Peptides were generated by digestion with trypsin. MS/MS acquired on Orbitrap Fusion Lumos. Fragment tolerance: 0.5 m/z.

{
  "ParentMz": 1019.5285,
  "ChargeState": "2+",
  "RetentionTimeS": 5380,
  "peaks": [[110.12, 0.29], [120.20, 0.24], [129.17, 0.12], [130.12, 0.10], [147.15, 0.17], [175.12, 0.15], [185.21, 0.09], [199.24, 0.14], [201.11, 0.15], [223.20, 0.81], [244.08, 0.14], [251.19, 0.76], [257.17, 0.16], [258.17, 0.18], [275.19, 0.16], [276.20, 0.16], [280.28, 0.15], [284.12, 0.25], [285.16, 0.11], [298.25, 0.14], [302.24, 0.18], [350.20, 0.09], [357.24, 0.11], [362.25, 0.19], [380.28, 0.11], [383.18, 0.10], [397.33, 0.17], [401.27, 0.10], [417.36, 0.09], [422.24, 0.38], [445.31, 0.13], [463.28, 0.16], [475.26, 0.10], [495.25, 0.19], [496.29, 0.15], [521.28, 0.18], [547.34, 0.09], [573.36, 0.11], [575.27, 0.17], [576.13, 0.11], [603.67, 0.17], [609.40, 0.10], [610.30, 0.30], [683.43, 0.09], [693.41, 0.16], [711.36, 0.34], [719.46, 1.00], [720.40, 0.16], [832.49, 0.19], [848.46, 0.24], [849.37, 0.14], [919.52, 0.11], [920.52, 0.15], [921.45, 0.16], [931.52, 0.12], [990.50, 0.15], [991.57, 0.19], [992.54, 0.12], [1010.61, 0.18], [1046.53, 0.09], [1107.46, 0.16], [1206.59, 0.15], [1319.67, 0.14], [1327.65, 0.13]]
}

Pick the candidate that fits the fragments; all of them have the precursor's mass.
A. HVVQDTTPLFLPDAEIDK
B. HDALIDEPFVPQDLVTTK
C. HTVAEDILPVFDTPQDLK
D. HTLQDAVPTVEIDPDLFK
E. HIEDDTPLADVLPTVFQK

E fits best. b and y ion matches: 5 for A, 1 for B, 4 for C, 1 for D and 21 for E.

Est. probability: 99%
Peak labels: 719.46 (y6+); 223.20 (a2+); 251.19 (b2+); 422.24 (y3+); 711.36 (b6+); 610.30 (b5+); 120.20 (imm(F)); 832.49 (y7+); 495.25 (b4+); 362.25 (b3-H2O+); 1010.61 (precursor-H2O++); 258.17 (y2-NH3+); 521.28 (y4+); 147.15 (y1+); 257.17 (y2-H2O+); 720.40 (y6+ M+1); 1107.46 (b10+); 693.41 (b6-H2O+); 921.45 (b8+); 275.19 (y2+); 1206.59 (b11+); 1319.67 (b12+); 1327.65 (y12+); 931.52 (y8+); 129.17 (y1-H2O+); 380.28 (b3+); 1046.53 (y9+)